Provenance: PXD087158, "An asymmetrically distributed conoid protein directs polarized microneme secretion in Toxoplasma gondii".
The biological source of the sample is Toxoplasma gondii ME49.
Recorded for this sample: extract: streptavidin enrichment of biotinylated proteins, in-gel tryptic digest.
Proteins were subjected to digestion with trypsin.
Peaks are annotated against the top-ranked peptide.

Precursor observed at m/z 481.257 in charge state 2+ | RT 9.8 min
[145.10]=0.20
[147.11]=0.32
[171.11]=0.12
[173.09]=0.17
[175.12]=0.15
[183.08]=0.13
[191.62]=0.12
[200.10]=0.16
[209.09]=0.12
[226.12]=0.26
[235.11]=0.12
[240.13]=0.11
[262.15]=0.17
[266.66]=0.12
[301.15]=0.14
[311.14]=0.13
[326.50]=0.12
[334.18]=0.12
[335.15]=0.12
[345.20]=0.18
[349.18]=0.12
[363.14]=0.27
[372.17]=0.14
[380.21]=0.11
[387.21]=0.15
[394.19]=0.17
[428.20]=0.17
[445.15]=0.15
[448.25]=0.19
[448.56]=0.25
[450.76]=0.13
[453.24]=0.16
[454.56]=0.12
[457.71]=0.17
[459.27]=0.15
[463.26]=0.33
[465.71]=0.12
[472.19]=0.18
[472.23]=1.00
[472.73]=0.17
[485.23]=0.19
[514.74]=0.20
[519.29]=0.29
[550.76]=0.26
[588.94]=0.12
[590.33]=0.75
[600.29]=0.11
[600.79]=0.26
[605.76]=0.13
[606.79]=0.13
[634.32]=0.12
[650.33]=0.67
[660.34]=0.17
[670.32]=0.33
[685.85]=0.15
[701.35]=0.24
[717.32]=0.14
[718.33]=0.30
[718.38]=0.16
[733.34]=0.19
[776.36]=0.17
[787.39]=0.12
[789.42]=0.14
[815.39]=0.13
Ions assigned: 590.33 = y6, 519.29 = y5, 226.12 = b3-H2O, 701.35 = y7-NH3, 145.10 = a2, 448.25 = y4, 262.15 = y2, 173.09 = b2, 718.38 = y7, 175.12 = y1, 301.15 = int TAQ, 789.42 = y8, 349.18 = y3, 787.39 = b9
First choice: ATAQAAVSSR
Conf.: confident, 99%
Modifications: none
Molecular formula: C38H68N14O15
Calculated mass: 960.4989 Da
Bond coverage: 8 of 9
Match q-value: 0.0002
From protein: Uncharacterized protein (TGME49_239400, A0A125YXW8)
Position in protein: 289-298
Observed mass: 960.499 Da
Residues whose order the peaks leave open: A1-T2